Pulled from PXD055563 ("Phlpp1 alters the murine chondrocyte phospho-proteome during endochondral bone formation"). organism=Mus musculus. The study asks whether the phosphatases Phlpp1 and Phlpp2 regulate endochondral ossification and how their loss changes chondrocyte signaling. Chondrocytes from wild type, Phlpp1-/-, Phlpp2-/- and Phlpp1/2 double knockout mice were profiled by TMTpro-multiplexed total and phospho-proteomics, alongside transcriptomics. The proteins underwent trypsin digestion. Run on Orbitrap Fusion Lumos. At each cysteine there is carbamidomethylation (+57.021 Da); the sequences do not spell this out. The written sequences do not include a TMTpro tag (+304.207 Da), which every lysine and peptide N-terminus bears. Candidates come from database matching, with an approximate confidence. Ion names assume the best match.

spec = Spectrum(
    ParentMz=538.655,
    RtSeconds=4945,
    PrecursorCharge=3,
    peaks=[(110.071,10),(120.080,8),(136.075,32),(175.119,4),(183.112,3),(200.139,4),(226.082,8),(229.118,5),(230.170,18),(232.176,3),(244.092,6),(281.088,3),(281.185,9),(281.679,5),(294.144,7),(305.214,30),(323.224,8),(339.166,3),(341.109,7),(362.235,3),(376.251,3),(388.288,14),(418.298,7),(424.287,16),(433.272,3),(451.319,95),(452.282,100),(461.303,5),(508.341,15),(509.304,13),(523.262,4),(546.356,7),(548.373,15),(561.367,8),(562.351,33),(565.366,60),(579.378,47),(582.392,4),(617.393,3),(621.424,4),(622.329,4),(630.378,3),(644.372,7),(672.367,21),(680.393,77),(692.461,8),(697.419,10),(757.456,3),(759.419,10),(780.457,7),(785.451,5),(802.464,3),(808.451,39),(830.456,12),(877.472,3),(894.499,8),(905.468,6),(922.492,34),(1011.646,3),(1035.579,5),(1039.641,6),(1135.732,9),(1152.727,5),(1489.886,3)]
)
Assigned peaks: 451.319: y1 +K | 579.378: y2 +Q | 692.461: y3 +L | 452.282: b1 +F | 565.366: b2 +L | 680.393: b3 +D | 808.451: b4 +Q | 922.492: b5 +N | 1035.579: b6 +L | 561.367: y2-H2O | 562.351: y2-NH3 | 281.679: y2-NH3 2+ | 905.468: b5-NH3 | 424.287: a1 | 780.457: a4 | 894.499: a5 | 229.118: int LD | 244.092: int DQ | 120.080: imm F | 305.214: cleaved tag
Sequence: FLDQNLQK [secure]
Calculated monoisotopic mass: 1612.9434 Da; Share of listed intensity explained: 65%; Bonds covered: 7 of 7; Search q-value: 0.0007; From protein: Desmoplakin (Dsp, E9Q557); Taxon: Mus musculus; Neutral mass: 1612.943 Da; Residues whose order the peaks leave open: none